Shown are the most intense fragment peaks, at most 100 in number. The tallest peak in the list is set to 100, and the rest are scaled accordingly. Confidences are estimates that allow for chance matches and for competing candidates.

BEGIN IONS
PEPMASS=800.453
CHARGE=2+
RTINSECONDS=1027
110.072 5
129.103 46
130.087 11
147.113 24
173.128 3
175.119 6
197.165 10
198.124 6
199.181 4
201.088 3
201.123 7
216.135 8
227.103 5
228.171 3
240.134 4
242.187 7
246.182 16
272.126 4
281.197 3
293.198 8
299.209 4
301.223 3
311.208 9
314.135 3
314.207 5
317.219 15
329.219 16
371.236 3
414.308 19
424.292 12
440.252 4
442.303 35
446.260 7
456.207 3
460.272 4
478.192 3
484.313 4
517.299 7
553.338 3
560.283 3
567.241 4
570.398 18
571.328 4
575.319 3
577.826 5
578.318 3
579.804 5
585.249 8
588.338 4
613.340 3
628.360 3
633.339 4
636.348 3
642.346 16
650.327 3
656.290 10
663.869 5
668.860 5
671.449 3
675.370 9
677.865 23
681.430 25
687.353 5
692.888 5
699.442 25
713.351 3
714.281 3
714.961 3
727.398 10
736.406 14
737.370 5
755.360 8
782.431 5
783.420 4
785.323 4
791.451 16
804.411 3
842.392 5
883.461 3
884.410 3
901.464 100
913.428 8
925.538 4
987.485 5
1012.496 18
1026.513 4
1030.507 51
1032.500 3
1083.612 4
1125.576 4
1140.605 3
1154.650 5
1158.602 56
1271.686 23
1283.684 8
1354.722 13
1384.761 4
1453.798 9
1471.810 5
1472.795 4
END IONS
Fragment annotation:
- 147.113: y1
- 246.182: y2
- 317.219: y3
- 446.260: y4
- 517.299: y5
- 588.338: y6
- 675.370: y7
- 804.411: y8
- 901.464: y9
- 1030.507: y10
- 1158.602: y11
- 579.804: y11^2
- 1271.686: y12
- 636.348: y12^2
- 1384.761: y13
- 692.888: y13^2
- 1471.810: y14
- 736.406: y14^2
- 216.135: b2
- 329.219: b3
- 442.303: b4
- 570.398: b5
- 699.442: b6
- 925.538: b8
- 1083.612: b10
- 1154.650: b11
- 577.826: b11^2
- 1283.684: b12
- 642.346: b12^2
- 1354.722: b13
- 677.865: b13^2
- 1453.798: b14
- 727.398: b14^2
- 129.103: y1-H2O
- 130.087: y1-NH3
- 228.171: y2-H2O
- 299.209: y3-H2O
- 883.461: y9-H2O
- 1012.496: y10-H2O
- 198.124: b2-H2O
- 311.208: b3-H2O
- 424.292: b4-H2O
- 681.430: b6-H2O
- 633.339: b12-H2O^2
- 668.860: b13-H2O^2
- 301.223: a3
- 414.308: a4
- 671.449: a6
- 791.451: parent-H2O^2
- 173.128: int(SI-CO)
- 201.088: int(AE)
- 201.123: int(SI)
- 227.103: int(EP)
- 242.187: int(IK)
- 272.126: int(AAE)
- 314.135: int(PES)
- 314.207: int(SII)
- 456.207: int(PESAA)
- 484.313: int(IIKE)
- 585.249: int(PESAAE)
Shortlist:
  KSIIKEPESAAEAVK | 0.99
Chemical formula: C70H122N18O24
Theoretical neutral mass: 1598.8879 Da
Explained intensity: 82%
Bonds covered: 14 of 14
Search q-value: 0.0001
Measured neutral mass: 1598.891 Da
Order not shown by the fragments: none

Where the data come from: Sample: Homo sapiens. Conditions of this sample: strain: HEK293T; material: cells; treatment: bait: NME4. Proteins were cut into peptides with trypsin. Instrument = Q Exactive HF; fragmentation = HCD.